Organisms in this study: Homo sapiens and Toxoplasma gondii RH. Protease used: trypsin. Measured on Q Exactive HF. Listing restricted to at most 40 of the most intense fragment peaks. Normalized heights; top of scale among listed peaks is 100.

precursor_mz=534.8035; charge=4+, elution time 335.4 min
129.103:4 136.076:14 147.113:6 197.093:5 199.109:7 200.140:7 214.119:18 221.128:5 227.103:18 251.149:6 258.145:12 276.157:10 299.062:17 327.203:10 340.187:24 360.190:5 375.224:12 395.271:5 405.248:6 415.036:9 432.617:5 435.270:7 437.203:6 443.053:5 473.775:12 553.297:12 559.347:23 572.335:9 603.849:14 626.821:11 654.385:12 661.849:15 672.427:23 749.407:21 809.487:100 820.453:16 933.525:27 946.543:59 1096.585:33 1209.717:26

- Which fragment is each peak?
  147.113 = y1, 276.157 = y2, 375.224 = y3, 559.347 = y5, 672.427 = y6, 809.487 = y7, 405.248 = y7++, 946.543 = y8, 473.775 = y8++, 603.849 = y10++, 654.385 = y11++, 214.119 = b2, 327.203 = b3, 553.297 = b5, 129.103 = y1-H2O, 258.145 = y2-H2O, 197.093 = b2-NH3, 199.109 = int(PE-CO), 227.103 = int(PE), 251.149 = int(LH), 340.187 = int(LPE), 435.270 = int(HLAI), 136.076 = imm(Y)

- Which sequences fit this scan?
  VNLPELYTFLHHLAIVEK - very high

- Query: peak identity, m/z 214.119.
  m/z 214.119 is b2: the first 2 residues (VN), charge 1+.